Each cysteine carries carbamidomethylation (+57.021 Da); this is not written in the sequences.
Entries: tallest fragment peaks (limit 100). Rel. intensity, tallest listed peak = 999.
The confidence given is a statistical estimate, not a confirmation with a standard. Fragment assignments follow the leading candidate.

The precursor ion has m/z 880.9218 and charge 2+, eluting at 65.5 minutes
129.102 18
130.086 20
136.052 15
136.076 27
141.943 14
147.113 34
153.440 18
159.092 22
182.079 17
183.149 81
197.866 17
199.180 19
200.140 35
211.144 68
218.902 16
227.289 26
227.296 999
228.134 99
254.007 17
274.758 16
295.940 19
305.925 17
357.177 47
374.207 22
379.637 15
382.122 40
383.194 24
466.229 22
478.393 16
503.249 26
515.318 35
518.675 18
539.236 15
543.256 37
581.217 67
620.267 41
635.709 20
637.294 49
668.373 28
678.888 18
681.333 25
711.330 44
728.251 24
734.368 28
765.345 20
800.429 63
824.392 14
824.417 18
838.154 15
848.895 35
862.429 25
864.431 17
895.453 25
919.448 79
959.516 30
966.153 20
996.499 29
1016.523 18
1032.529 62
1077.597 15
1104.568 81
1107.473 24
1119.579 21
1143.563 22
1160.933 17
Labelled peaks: 147.11 -> y1 +K, 711.33 -> y6, 824.42 -> y7 +L, 895.45 -> y8 +A, 996.50 -> y9 +T, 1143.56 -> y10 +F, 211.14 -> b2 +PL, 374.21 -> b3 +Y, 503.25 -> b4 +E, 765.35 -> b6 +DF, 129.10 -> y1-H2O, 130.09 -> y1-NH3, 183.15 -> a2, 136.08 -> imm Y
Suggested sequence: PLYEDFTALSNEAYK
Probability: 90%
Runners-up: none close
PTMs: none
Elemental formula: C81H117N17O27
Calculated mass: 1759.8305 Da
Explained intensity: 15%
Backbone bonds with an ion: 9 of 14
Protein match: Angiotensin-converting enzyme (ACE, P12821)
Organism: Homo sapiens
Order taken from the database: P1-L2, S10-Y14

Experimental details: The sample originates from Homo sapiens. Carotid endarterectomy specimens from symptomatic and asymptomatic patients were dissected into the maximally diseased plaque zone and adjacent marginal zones. Extracellular vesicles were isolated from each region and profiled by label-free proteomics alongside a subset of intact tissues. The aim is to see how the plaque vesicle proteome differs by symptom status and tissue region. Peptides were produced with trypsin as the protease. Peptides were fragmented with HCD and the spectra were recorded on Orbitrap Exploris 480.